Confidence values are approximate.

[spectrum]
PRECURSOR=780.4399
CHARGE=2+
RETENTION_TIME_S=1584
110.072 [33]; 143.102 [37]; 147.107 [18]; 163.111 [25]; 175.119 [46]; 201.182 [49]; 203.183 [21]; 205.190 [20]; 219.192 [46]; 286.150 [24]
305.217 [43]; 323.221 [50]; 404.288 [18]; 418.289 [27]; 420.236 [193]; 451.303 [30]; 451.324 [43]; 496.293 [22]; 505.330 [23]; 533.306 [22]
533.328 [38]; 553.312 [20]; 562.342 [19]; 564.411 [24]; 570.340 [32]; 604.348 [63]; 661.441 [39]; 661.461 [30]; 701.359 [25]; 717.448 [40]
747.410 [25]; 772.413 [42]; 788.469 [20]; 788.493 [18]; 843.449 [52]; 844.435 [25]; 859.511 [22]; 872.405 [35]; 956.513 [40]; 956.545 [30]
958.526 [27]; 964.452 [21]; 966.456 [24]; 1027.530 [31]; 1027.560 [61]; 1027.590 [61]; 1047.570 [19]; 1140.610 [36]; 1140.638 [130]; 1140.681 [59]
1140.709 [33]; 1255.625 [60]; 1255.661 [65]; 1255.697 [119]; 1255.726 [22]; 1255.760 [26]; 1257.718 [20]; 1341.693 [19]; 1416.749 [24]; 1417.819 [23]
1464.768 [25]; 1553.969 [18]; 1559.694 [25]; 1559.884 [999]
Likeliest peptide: [iTRAQ8plex]-DIAIAAMGPIQR
Certainty: almost certain
Modifications: an iTRAQ 8-plex tag on the N-terminus
Monoisotopic mass: 1558.8808 Da
Intensity explained: 54%
Bond coverage: 10 of 11
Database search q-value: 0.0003
Measured neutral mass: 1558.865 Da
Residues whose order the peaks leave open: P9-I10
Fragment matches:
175.119  y1 +R
570.340  y5
772.413  y7 +AM
843.449  y8 +A
956.545  y9 +I
1027.560  y10 +A
1140.638  y11 +I
420.236  b1 +[iTRAQ8plex]-D
533.328  b2 +I
717.448  b4 +AI
788.493  b5 +A
859.511  b6 +A
1047.570  b8 +MG
1257.718  b10 +PI
286.150  y2-NH3
496.293  y4-NH3
553.312  y5-NH3
505.330  a2
1559.884  prec

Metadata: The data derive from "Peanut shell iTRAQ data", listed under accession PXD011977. The sample originates from Arachis hypogaea. Proteolysis: trypsin. The measurements were made on TripleTOF 5600.